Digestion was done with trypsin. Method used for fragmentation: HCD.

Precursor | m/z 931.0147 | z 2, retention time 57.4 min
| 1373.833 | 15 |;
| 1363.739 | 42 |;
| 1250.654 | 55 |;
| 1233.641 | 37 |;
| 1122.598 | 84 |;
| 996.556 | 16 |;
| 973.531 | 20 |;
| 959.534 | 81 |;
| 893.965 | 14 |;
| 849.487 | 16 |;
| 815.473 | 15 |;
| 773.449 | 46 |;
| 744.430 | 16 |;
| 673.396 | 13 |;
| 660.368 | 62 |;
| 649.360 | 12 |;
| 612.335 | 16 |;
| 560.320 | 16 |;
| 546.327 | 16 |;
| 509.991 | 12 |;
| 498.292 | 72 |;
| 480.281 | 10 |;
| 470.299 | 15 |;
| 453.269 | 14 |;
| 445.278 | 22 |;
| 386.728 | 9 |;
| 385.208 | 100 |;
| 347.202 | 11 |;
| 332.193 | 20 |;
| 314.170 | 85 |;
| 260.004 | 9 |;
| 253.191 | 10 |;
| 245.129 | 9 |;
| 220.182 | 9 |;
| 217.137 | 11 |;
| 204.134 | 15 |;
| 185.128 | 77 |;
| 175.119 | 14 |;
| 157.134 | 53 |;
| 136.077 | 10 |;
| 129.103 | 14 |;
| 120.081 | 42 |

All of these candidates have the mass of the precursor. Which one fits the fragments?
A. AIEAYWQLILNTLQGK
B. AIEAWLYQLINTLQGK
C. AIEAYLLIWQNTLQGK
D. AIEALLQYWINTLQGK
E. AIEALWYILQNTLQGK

(D)
For the b and y ions, the match counts are 9 for A, 9 for B, 8 for C, 14 for D and 10 for E.

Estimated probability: 0.99
Fragment matches: y1-H2O (129.10); Y immonium (136.08); a2 (157.13); b2 (185.13); y2 (204.13); b3 (314.17); y3 (332.19); b4 (385.21); y4 (445.28); a5 (470.30); b5-H2O (480.28); b5 (498.29); y5 (546.33); y6 (660.37); y7 (773.45); y8 (959.53); y9 (1122.60); y10 (1250.65); y11 (1363.74)